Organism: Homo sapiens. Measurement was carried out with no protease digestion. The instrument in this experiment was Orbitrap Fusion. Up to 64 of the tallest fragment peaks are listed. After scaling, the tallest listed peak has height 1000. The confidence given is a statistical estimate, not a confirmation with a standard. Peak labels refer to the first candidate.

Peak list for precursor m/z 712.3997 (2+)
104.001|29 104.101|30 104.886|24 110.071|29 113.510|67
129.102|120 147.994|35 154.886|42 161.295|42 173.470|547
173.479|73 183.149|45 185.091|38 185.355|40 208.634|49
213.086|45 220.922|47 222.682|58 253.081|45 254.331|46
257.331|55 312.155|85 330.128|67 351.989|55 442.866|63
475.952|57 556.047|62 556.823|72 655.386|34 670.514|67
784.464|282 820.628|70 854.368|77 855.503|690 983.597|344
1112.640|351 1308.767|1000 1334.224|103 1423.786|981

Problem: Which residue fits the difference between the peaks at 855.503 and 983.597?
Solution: For a gap of 128.094, the match is lysine (K), with residue mass 128.095.

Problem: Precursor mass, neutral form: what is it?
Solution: From (m/z − 1.00728) × 2 we get 1422.785 Da.

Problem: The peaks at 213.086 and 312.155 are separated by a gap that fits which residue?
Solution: Subtraction gives 99.069, which matches the residue mass of valine (V) (99.068).

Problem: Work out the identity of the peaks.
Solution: 784.464 -> y_7; 855.503 -> y_8 +A; 983.597 -> y_9 +K; 1112.640 -> y_10 +E; 556.823 -> y_10^2; 1308.767 -> y_12 +PV; 213.086 -> b_2 +DP; 312.155 -> b_3 +V; 185.091 -> a_2; 1423.786 -> parent

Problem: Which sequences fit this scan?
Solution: DPVEKAAQLRPIS [99%]

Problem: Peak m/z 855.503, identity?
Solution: Assignment for m/z 855.503: y_8, i.e. the last 8 residues (AAQLRPIS), charge 1+.